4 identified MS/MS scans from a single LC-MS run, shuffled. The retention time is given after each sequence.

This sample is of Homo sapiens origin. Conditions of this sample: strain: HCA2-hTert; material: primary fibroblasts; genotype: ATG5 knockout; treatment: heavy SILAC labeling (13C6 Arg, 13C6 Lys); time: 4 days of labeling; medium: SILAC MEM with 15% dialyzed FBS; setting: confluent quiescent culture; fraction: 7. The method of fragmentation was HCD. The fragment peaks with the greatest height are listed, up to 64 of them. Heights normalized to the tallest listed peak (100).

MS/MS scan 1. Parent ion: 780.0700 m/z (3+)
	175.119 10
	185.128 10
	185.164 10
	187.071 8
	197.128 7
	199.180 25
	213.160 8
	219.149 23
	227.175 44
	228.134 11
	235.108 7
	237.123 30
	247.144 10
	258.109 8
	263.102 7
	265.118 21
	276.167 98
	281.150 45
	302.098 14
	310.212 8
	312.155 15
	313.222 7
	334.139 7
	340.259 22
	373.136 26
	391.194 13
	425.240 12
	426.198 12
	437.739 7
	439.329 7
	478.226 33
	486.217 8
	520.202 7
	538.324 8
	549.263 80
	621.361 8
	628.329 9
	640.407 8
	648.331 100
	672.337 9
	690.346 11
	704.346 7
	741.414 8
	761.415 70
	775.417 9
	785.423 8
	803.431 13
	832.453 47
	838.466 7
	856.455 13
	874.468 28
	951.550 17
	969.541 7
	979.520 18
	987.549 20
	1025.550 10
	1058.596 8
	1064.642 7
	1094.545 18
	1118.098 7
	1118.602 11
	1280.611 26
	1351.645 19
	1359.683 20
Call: VFN(+0.98)GGTILAIAGEDFAIVASDTR
Assignment confidence: 99%
Other candidates: n/a
Fragment assignments: {"y1": 175.119, "y2": 276.167, "y3": 391.194, "y4": 478.226, "y5": 549.263, "y6": 648.331, "y7": 761.415, "y8": 832.453, "y9": 979.520, "y10": 1094.545, "y12": 1280.611, "y13": 1351.645, "b2": 247.144, "b7": 690.346, "b8": 803.431, "b9": 874.468, "b10": 987.549, "b11": 1058.596, "b14": 1359.683, "b7-H2O": 672.337, "b8-H2O": 785.423, "b9-H2O": 856.455, "b10-H2O": 969.541, "a2": 219.149, "LA internal": 185.128, "IV-CO internal": 185.164, "GE internal": 187.071, "IL-CO internal": 199.180, "IV internal": 213.160, "IL internal": 227.175, "FN(+0.98)-CO internal": 235.108, "AGE internal": 258.109, "FN(+0.98) internal": 263.102, "GED internal": 302.098, "DFA internal": 334.139, "AGED internal": 373.136}
tR = 81.8 min

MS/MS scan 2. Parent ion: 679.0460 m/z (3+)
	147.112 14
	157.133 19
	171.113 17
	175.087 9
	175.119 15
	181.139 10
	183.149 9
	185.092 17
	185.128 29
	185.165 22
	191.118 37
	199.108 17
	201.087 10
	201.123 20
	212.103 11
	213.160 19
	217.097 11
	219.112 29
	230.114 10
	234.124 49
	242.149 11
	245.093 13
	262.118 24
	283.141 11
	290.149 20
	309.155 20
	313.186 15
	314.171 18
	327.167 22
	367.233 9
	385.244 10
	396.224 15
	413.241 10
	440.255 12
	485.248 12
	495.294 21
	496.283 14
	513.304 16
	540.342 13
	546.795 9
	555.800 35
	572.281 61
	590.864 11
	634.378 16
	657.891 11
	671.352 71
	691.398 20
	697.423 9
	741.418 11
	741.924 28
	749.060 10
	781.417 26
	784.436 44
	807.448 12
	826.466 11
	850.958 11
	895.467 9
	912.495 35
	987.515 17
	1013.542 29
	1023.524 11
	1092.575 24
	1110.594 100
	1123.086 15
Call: LAQTVLAEVPTQLVSYFR
Assignment confidence: 99%
Other candidates: n/a
Fragment assignments: {"y1": 175.119, "y3": 485.248, "y4": 572.281, "y5": 671.352, "y6": 784.436, "y7": 912.495, "y8": 1013.542, "y9": 1110.594, "y9^2+": 555.800, "b2": 185.128, "b3": 313.186, "b5": 513.304, "b7": 697.423, "b8": 826.466, "y7-NH3": 895.467, "y9-H2O": 1092.575, "y9-H2O^2+": 546.795, "b4-H2O": 396.224, "b5-H2O": 495.294, "a2": 157.133, "PT-CO internal": 171.113, "VL-CO internal": 185.165, "PT internal": 199.108, "AE internal": 201.087, "TV internal": 201.123, "QT-H2O internal": 212.103, "VL internal": 213.160, "QT internal": 230.114, "QL internal": 242.149, "PTQ-H2O internal": 309.155, "LAE internal": 314.171, "PTQ internal": 327.167, "TVLA internal": 385.244, "VLAE internal": 413.241}
tR = 77.3 min

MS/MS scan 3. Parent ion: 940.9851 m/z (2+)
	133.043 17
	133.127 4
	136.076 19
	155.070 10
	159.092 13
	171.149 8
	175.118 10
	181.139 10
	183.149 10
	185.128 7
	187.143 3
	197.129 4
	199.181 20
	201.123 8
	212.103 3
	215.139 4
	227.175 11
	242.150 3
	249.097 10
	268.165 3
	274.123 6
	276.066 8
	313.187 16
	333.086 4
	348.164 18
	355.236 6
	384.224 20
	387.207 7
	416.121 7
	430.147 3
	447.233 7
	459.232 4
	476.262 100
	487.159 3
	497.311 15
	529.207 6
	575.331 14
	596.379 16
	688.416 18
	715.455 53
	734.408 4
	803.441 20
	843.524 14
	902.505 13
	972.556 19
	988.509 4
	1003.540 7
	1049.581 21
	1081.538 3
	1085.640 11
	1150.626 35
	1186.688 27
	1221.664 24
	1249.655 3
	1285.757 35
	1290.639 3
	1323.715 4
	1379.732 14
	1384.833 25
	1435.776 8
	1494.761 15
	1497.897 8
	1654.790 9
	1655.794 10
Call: ILC(+57.02)DGTATFVDLVPGFR
Assignment confidence: 99%
Other candidates: n/a
Fragment assignments: {"y1": 175.118, "y4": 476.262, "y5": 575.331, "y6": 688.416, "y7": 803.441, "y8": 902.505, "y9": 1049.581, "y10": 1150.626, "y11": 1221.664, "y13": 1379.732, "y14": 1494.761, "y15": 1654.790, "b2": 227.175, "b3": 387.207, "y4-NH3": 459.232, "a2": 199.181, "C(+57.02)DG internal": 333.086, "imm(C(cam))": 133.043, "y15 isotope": 1655.794}
tR = 72.0 min

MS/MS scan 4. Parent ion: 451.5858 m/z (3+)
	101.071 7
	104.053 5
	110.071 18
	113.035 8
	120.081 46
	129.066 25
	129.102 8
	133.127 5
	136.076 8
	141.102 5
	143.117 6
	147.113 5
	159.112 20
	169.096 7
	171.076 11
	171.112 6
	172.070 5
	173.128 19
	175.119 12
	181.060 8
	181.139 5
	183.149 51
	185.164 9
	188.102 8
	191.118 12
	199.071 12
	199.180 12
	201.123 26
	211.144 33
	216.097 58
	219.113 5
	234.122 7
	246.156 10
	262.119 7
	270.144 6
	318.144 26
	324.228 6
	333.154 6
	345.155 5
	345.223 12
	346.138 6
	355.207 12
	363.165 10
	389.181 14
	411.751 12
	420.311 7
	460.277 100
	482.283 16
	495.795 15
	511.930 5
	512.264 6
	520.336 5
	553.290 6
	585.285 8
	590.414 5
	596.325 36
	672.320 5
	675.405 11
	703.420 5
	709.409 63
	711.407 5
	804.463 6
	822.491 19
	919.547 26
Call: TNFAPIINHVAR
Assignment confidence: 99%
Other candidates: n/a
Fragment assignments: {"y1": 175.119, "y2": 246.156, "y3": 345.223, "y4": 482.283, "y5": 596.325, "y6": 709.409, "y6^2+": 355.207, "y7": 822.491, "y7^2+": 411.751, "y8": 919.547, "y8^2+": 460.277, "y9^2+": 495.795, "b2": 216.097, "b3": 363.165, "b2-NH3": 199.071, "b3-H2O": 345.155, "b3-NH3": 346.138, "a2": 188.102, "AP-CO internal": 141.102, "VA-CO internal": 143.117, "AP internal": 169.096, "VA internal": 171.112, "PI-CO internal": 183.149, "FA-CO internal": 191.118, "PI internal": 211.144, "FA internal": 219.113, "NF-CO internal": 234.122, "NF internal": 262.119, "PII internal": 324.228, "NFA internal": 333.154, "imm(H)": 110.071, "imm(F)": 120.081}
tR = 47.4 min